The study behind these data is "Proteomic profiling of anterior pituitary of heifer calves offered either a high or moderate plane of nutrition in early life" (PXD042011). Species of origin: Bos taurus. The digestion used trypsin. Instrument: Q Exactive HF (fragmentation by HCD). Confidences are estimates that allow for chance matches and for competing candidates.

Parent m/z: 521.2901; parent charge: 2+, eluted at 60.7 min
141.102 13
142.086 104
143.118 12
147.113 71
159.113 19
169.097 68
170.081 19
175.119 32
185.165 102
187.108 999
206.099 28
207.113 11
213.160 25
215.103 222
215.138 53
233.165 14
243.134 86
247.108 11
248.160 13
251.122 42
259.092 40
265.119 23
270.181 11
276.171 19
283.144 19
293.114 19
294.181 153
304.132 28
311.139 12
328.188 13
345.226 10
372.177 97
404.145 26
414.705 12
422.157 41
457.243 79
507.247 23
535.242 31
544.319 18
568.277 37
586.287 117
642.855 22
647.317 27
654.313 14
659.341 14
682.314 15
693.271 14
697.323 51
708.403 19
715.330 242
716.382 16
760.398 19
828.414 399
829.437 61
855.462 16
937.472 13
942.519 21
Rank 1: VSFSTVVFR
Certainty: fairly high, 95%
Mods: none
Chemical formula: C49H76N12O13
Precursor error: +0.2 ppm
Bond coverage: 3 of 8
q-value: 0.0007
Measured neutral mass: 1040.566 Da
Fragment ions:
141.102 13 ?
142.086 104 ?
143.118 12 ?
147.113 71 ?
159.113 19 a2
169.097 68 b2-H2O
170.081 19 ?
175.119 32 y1
185.165 102 ?
187.108 999 b2
206.099 28 ?
207.113 11 ?
213.160 25 ?
215.103 222 ?
215.138 53 ?
233.165 14 ?
243.134 86 ?
247.108 11 ?
248.160 13 ?
251.122 42 ?
259.092 40 ?
265.119 23 ?
270.181 11 ?
276.171 19 ?
283.144 19 ?
293.114 19 ?
294.181 153 ?
304.132 28 ?
311.139 12 ?
328.188 13 ?
345.226 10 ?
372.177 97 ?
404.145 26 ?
414.705 12 ?
422.157 41 ?
457.243 79 ?
507.247 23 ?
535.242 31 ?
544.319 18 ?
568.277 37 ?
586.287 117 ?
642.855 22 ?
647.317 27 ?
654.313 14 ?
659.341 14 ?
682.314 15 ?
693.271 14 ?
697.323 51 ?
708.403 19 y6
715.330 242 ?
716.382 16 ?
760.398 19 ?
828.414 399 ?
829.437 61 ?
855.462 16 ?
937.472 13 ?
942.519 21 ?
Likely also present: DVIEEYFK (2+, m/z 521.76): 147.113 = y1; 215.103 = b2; 294.181 = y2; 328.188 = b3; 457.243 = y3; 586.287 = y4; 715.330 = y5; 828.414 = y6